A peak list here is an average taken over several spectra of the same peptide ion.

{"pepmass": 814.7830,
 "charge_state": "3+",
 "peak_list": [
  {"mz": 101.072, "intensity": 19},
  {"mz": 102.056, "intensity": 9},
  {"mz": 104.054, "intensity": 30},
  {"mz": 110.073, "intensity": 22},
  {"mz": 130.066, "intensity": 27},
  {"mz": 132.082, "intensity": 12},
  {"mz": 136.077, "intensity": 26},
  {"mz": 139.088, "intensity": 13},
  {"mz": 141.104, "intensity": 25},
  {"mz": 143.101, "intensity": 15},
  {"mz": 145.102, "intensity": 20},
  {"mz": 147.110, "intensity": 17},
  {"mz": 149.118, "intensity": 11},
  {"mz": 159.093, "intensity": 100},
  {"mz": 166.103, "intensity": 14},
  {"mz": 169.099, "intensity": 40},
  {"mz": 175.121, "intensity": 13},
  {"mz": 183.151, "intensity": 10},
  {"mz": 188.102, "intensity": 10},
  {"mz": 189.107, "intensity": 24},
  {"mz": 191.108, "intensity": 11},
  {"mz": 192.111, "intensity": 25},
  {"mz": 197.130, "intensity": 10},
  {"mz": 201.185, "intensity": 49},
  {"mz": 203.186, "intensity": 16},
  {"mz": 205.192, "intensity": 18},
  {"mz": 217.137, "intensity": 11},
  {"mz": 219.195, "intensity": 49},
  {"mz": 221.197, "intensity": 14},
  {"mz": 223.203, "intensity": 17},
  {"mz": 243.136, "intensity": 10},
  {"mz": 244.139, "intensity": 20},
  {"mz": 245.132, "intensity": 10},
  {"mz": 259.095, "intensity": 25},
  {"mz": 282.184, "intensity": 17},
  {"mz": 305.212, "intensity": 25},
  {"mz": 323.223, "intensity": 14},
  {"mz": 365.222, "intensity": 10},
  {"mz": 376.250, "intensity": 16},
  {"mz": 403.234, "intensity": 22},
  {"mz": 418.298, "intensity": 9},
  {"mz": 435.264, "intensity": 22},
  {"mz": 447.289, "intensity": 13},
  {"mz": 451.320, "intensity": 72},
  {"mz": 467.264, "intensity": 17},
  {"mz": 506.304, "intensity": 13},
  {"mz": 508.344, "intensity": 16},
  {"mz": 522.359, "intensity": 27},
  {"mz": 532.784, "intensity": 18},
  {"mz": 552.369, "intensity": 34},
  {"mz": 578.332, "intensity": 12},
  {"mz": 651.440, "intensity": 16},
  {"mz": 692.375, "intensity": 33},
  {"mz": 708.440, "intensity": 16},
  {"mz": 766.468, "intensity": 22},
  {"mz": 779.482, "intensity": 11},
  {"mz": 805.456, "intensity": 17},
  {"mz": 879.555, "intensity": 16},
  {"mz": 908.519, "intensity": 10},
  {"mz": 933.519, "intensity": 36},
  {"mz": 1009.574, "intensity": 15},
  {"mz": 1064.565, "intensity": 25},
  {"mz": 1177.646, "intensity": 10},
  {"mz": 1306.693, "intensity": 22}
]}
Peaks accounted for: [(451.32, "y1"), (552.37, "y2"), (651.44, "y3"), (766.47, "y4"), (879.56, "y5"), (376.25, "b1"), (447.29, "b2"), (578.33, "b3"), (692.38, "b4"), (805.46, "b5"), (933.52, "b6"), (1064.57, "b7"), (1177.65, "b8"), (1306.69, "b9"), (101.07, "Q immonium"), (102.06, "E immonium"), (104.05, "M immonium"), (159.09, "W immonium"), (305.21, "intact tag")]
Ranked matches:
1. [+304.2054]-AAMNIQMLEWALDVTK[+304.2054] (0.99)
Molecular formula: C95[13C]14H180N26[15N]2O30S2 | Monoisotopic mass: 2441.3272 Da | Bond coverage: 14 of 15 | Protein's organism: Escherichia coli | Residues the ladder does not order: W10-A11

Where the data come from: Species of origin: Escherichia coli. Ions fragmented via HCD.